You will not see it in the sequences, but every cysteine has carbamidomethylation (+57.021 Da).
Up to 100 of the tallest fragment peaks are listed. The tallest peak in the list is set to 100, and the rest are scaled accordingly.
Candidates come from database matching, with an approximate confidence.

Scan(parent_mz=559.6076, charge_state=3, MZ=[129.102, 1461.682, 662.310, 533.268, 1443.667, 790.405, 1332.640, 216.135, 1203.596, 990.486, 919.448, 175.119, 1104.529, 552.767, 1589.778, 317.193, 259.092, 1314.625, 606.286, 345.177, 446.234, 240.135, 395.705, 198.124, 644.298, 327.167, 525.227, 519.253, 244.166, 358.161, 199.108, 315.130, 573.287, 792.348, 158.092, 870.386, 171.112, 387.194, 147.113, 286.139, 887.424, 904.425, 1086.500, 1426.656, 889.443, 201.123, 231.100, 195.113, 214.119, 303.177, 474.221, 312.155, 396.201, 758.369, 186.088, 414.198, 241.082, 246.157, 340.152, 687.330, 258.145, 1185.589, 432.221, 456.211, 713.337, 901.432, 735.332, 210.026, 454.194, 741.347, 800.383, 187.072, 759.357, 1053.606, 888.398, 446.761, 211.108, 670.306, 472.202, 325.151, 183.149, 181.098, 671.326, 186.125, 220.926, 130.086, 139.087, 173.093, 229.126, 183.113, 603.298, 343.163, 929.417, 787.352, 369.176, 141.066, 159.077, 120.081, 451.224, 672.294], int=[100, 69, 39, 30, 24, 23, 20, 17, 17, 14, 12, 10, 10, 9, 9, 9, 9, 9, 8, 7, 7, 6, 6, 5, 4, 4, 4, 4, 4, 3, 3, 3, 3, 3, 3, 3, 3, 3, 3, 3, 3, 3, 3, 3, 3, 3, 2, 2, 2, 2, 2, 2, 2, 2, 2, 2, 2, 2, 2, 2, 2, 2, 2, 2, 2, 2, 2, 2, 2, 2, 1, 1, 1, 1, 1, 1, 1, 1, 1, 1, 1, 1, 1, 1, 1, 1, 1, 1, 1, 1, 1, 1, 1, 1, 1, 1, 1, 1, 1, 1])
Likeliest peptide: SKEEVNAEKESEAAR (prob. 99%)
Modifications: none
Chemical formula: C67H113N21O29
Theoretical neutral mass: 1675.8013 Da
Intensity explained: 69%
Bond coverage: 14 of 14
Protein's organism: Saccharomyces cerevisiae
Observed mass: 1675.801 Da
Fragment annotation: 1461.68 [y13], 662.31 [y6], 533.27 [y5], 1443.67 [y13-H2O], 790.41 [y7], 1332.64 [y12], 216.14 [b2], 1203.60 [y11], 990.49 [y9], 919.45 [y8], 175.12 [y1], 1104.53 [y10], 552.77 [y10++], 1589.78 [y14], 317.19 [y3], 259.09 [internal-EE], 1314.63 [y12-H2O], 345.18 [b3], 446.23 [y4], 240.14 [internal-KE-H2O], 395.71 [y7++], 198.12 [b2-H2O], 644.30 [y6-H2O], 327.17 [b3-H2O], 358.16 [internal-EEV], 199.11 [b2-NH3], 315.13 [internal-NAE], 573.29 [b5], 158.09 [y1-NH3], 870.39 [b8-NH3], 387.19 [y7-NH3++], 231.10 [internal-EE-CO], 214.12 [internal-VN], 474.22 [b4], 758.37 [b7], 186.09 [internal-NA], 414.20 [internal-EVNA], 241.08 [internal-EE-H2O], 246.16 [y2], 340.15 [internal-EEV-H2O], 687.33 [b6], 258.15 [internal-KE], 1185.59 [y11-H2O], 456.21 [b4-H2O], 901.43 [y8-H2O], 741.35 [b7-NH3], 670.31 [b6-NH3], 472.20 [internal-EEVN], 325.15 [internal-EVN-H2O], 186.13 [internal-VN-CO], 173.09 [b3++], 229.13 [y2-NH3], 343.16 [internal-EVN], 451.22 [y8-H2O++]

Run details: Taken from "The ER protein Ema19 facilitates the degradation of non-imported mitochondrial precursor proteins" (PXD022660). The study's record names Chlamydomonas reinhardtii and Saccharomyces cerevisiae. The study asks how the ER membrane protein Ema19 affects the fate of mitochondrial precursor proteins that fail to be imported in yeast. Yeast grown in full glucose medium, glass-bead lysis, GFP-Trap pull-down, on-bead trypsin digest, C18 stage tips; 30 cm C18 column, 90 min gradient, Q Exactive HF, data-dependent top15 HCD. Conditions of this sample: material: cell lysate; medium: full medium with 2% glucose; extract: GFP-Trap co-immunoprecipitation, on-bead tryptic digest. Proteolysis was carried out with trypsin. Spectra from Q Exactive HF. Fragment m/z values are singly charged equivalents where a charge could be assigned, and as recorded otherwise.